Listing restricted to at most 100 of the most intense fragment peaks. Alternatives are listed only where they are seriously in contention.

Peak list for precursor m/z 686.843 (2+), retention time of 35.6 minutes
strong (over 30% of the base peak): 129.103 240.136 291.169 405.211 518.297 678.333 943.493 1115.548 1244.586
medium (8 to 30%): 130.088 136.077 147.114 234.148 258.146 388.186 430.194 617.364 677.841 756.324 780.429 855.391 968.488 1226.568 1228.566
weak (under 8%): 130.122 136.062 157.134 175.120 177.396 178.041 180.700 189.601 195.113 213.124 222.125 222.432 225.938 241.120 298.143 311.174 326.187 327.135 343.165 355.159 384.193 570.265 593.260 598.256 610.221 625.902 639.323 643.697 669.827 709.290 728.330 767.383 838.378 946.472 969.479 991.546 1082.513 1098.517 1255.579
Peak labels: 147.114 -> y1 +K, 234.148 -> y2 +S, 291.169 -> y3 +G, 405.211 -> y4 +N, 518.297 -> y5 +L, 617.364 -> y6 +V, 780.429 -> y7 +Y, 943.493 -> y8 +Y, 1115.548 -> y10 +GD, 1244.586 -> y11 +E, 258.146 -> b2 +KE, 430.194 -> b4 +GD, 593.260 -> b5 +Y, 756.324 -> b6 +Y, 855.391 -> b7 +V, 1082.513 -> b9 +LN, 1226.568 -> b11 +GS, 129.103 -> y1-H2O, 130.088 -> y1-NH3, 388.186 -> y4-NH3, 1098.517 -> y10-NH3, 240.136 -> b2-H2O, 241.120 -> b2-NH3, 298.143 -> b3-NH3, 728.330 -> a6, 677.841 -> p-H2O 2+, 678.333 -> p-NH3 2+, 327.135 -> internal YY, 136.077 -> imm(Y)
Likeliest peptide: KEGDYYVLNGSK
Assignment confidence: 99%
Backbone bonds with an ion: 10 of 11
Source protein: Short/branched chain specific acyl-CoA dehydrogenase, mitochondrial (ACADSB, P45954)
Order not fixed by the main ion series: G3-D4

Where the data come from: The sample under study is from Homo sapiens. Fragmentation technique: HCD.